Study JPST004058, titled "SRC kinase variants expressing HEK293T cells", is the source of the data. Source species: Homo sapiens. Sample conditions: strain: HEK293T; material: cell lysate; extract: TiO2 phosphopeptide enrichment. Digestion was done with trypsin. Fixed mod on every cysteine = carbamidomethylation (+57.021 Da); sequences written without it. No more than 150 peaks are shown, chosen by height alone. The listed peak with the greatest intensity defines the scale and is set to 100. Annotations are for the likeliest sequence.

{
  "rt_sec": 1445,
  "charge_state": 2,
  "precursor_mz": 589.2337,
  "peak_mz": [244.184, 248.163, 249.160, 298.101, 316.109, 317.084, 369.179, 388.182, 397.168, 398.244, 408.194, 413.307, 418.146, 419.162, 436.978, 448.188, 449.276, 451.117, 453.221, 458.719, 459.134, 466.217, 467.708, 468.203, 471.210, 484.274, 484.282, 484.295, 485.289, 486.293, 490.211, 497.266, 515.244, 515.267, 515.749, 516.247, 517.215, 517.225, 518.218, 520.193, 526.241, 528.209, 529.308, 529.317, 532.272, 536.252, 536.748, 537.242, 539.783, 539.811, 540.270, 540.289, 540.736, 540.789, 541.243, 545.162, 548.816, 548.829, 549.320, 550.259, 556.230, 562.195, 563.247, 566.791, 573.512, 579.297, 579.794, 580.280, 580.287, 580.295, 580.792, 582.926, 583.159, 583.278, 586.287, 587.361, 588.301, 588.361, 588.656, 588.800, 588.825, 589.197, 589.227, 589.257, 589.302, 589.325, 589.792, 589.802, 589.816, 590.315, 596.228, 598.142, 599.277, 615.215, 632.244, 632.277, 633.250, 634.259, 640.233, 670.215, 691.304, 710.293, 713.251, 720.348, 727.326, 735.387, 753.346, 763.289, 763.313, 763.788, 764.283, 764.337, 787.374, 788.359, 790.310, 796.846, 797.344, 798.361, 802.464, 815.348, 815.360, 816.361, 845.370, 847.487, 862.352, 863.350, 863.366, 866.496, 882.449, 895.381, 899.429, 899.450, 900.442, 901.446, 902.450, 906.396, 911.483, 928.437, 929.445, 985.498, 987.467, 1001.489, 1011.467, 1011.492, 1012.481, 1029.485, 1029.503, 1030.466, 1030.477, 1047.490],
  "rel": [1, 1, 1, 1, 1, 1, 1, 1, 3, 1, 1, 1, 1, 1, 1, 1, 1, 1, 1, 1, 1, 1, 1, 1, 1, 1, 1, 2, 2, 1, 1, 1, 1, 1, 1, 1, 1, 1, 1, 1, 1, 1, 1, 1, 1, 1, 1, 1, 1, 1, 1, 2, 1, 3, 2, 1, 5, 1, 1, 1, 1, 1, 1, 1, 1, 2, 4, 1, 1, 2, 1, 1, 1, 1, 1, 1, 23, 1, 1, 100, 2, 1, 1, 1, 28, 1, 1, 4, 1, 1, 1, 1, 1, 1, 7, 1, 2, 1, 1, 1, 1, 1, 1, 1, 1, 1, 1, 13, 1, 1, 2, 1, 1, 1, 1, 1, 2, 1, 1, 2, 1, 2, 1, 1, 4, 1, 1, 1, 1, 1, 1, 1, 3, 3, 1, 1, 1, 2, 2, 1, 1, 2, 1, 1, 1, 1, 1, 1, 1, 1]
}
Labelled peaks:
763.289  y5
632.244  y4
862.352  y6
397.168  b4-H2O
633.250  y4+i
316.109  b3
863.350  y6+i
418.146  y2
517.215  y3
298.101  b3-H2O
528.209  b5-H2O
518.218  y3+i
615.215  y4-NH3
634.259  y4+2i
Possible identities:
- EGEVMDVY[Phospho]R - 99%
Modifications: phosphorylation on Y8
Calculated mass: 1176.4522 Da
Matched intensity: 11%
Bonds covered: 5 of 8
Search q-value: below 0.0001
From protein: Zinc finger protein Aiolos (IKZF3, Q9UKT9)
Protein's organism: Homo sapiens